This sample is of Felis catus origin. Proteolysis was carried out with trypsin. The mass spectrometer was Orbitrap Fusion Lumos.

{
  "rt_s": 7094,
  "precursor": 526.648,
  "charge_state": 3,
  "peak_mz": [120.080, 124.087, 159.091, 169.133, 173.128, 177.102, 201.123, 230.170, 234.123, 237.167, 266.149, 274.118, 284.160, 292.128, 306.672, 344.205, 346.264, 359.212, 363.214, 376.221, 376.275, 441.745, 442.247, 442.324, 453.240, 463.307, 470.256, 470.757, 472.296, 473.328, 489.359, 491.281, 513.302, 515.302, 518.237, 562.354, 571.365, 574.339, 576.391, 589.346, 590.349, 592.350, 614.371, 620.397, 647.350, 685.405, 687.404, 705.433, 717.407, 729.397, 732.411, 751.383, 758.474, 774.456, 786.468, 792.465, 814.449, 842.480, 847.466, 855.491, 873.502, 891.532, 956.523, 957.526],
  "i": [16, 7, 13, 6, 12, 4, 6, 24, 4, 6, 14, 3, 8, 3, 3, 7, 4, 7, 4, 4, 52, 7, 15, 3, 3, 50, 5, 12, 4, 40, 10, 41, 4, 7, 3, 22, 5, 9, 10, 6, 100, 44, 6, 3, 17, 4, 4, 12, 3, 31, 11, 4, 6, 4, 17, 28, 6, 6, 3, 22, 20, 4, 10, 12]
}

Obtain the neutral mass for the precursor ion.
1576.922 Da, calculated as (m/z − 1.00728) × 3.

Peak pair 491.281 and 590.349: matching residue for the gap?
The observed gap, 99.068, agrees with the residue mass of valine (V), 99.068.

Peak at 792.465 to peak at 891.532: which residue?
The two peaks differ by 99.067; this matches valine (V), residue mass 99.068.

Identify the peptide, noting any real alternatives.
(tmt)-FNVPVSLESK(tmt)
Estimated probability: 99%

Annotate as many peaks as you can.
590.349 -> b3; 376.275 -> y1; 463.307 -> y2; 592.350 -> y3; 491.281 -> b2; 792.465 -> y5; 230.170 -> cleaved tag; 562.354 -> a3; 855.491 -> b6-18; 873.502 -> b6; 786.468 -> b5; 120.080 -> imm. F; 266.149 -> internal PVS-18; 705.433 -> y4; 173.128 -> internal SL-28; 574.339 -> y3-18; 284.160 -> internal PVS; 201.123 -> internal SL; 758.474 -> a5; 687.404 -> b4; 774.456 -> y5-18; 891.532 -> y6

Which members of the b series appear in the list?
b2, b3, b4, b5 and b6.

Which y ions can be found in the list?
y1, y2, y3, y4, y5 and y6.

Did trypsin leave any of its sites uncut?
No site was missed.

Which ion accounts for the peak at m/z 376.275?
Peak at m/z 376.275, assigned y1: the last residue (K), charge 1+.